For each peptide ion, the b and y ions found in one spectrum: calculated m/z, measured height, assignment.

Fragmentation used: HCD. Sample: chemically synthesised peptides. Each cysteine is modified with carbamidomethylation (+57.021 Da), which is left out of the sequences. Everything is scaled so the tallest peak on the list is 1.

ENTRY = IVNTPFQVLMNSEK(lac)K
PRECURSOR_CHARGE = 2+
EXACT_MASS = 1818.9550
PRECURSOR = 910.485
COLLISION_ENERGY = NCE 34
(147.1128 0.214) (y1)
(213.1598 0.688) (b2)
(327.2027 0.478) (b3)
(347.2289 0.576) (y2)
(428.2504 0.424) (b4)
(461.2391 0.031) (y7++)
(476.2715 0.085) (y3)
(563.3035 0.235) (y4)
(677.3464 0.431) (y5)
(696.8632 0.091) (y11++)
(747.3871 0.032) (y12++)
(800.4301 0.025) (b7)
(808.3869 0.582) (y6)
(921.4710 0.761) (y7)
(1020.5394 0.417) (y8)
(1148.5980 0.405) (y9)
(1295.6664 0.219) (y10)
(1392.7191 1.000) (y11)
(1493.7668 0.082) (y12)
(1607.8098 0.110) (y13)

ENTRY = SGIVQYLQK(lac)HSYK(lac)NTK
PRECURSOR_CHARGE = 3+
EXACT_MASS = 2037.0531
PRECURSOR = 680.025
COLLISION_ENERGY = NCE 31
(145.0608 0.105) (b2)
(147.1128 0.195) (y1)
(248.1605 0.174) (y2)
(258.1448 1.000) (b3)
(357.2133 0.152) (b4)
(362.2034 0.154) (y3)
(475.2405 0.054) (y7++)
(485.2718 0.038) (b5)
(545.3006 0.028) (b9++)
(562.3195 0.090) (y4)
(575.2986 0.072) (y8++)
(639.3279 0.110) (y9++)
(695.8699 0.276) (y10++)
(725.3828 0.101) (y5)
(777.4016 0.453) (y11++)
(812.4149 0.254) (y6)
(841.4308 0.235) (y12++)
(889.4778 0.014) (b8)
(890.9650 0.433) (y13++)
(947.5071 0.008) (y14++)
(949.4738 0.345) (y7)
(1149.5898 0.113) (y8)
(1277.6484 0.106) (y9)
(1390.7325 0.025) (y10)
(1553.7958 0.058) (y11)

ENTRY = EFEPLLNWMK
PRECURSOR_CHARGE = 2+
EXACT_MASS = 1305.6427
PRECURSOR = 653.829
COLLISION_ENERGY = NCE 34
(147.1128 0.270) (y1)
(277.1183 0.316) (b2)
(278.1533 0.209) (y2)
(451.2519 0.265) (y7++)
(464.2326 0.259) (y3)
(578.2755 0.514) (y4)
(691.3596 0.584) (y5)
(804.4437 0.286) (y6)
(901.4964 1.000) (y7)
(1030.5391 0.146) (y8)

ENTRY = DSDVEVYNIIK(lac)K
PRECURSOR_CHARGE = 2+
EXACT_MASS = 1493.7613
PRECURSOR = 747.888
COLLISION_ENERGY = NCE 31
(147.1128 0.839) (y1)
(203.0663 0.278) (b2)
(318.0932 1.000) (b3)
(347.2289 0.667) (y2)
(417.1616 0.253) (b4)
(460.3130 0.345) (y3)
(546.2042 0.196) (b5)
(573.3970 0.088) (y4)
(589.3450 0.105) (y9++)
(674.8352 0.061) (b11++)
(687.4399 0.764) (y5)
(850.5033 0.690) (y6)
(922.3788 0.046) (b8)
(949.5717 0.251) (y7)
(1035.4629 0.112) (b9)
(1078.6143 0.525) (y8)
(1177.6827 0.072) (y9)
(1292.7096 0.023) (y10)

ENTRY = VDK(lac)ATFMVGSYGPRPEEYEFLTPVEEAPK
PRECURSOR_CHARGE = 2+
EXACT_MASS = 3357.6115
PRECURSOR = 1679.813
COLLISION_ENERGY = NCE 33
(147.1128 0.220) (y1)
(244.1656 1.000) (y2)
(315.2027 0.338) (y3)
(415.2187 0.276) (b3)
(444.2453 0.217) (y4)
(486.2558 0.100) (b4)
(573.2878 0.199) (y5)
(587.3035 0.079) (b5)
(672.3563 0.045) (y6)
(734.3719 0.102) (b6)
(769.4091 0.543) (y7)
(865.4124 0.093) (b7)
(870.4567 0.132) (y8)
(964.4808 0.032) (b8)
(983.5408 0.036) (y9)
(1572.7654 0.026) (y27++)
(1680.8003 0.527) (y14)

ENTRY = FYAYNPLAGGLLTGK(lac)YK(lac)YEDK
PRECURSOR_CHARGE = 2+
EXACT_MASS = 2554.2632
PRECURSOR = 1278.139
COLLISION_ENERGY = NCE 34
(147.1128 0.127) (y1)
(262.1397 0.313) (y2)
(311.1390 1.000) (b2)
(382.1761 0.678) (b3)
(391.1823 0.082) (y3)
(554.2457 0.457) (y4)
(659.2824 0.151) (b5)
(754.3618 0.587) (y5)
(917.4251 0.529) (y6)
(1117.5411 0.111) (y7)
(1174.5626 0.565) (y8)
(1275.6104 0.493) (y9)
(1388.6943 0.311) (y10)
(1558.7999 0.195) (y12)
(1615.8214 0.458) (y13)
(1686.8585 0.256) (y14)
(1799.9425 0.065) (y15)
(1896.9954 0.312) (y16)

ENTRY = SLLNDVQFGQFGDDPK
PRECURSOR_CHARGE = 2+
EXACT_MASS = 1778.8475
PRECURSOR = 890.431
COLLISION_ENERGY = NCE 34
(147.1128 0.174) (y1)
(201.1234 0.580) (b2)
(244.1656 1.000) (y2)
(314.2074 0.169) (b3)
(359.1925 0.094) (y3)
(428.2504 0.035) (b4)
(531.2409 0.184) (y5)
(543.2773 0.161) (b5)
(678.3093 0.243) (y6)
(806.3679 0.044) (y7)
(863.3893 0.329) (y8)
(1010.4578 0.360) (y9)
(1138.5164 0.248) (y10)
(1237.5848 0.123) (y11)
(1352.6117 0.081) (y12)
(1466.6547 0.074) (y13)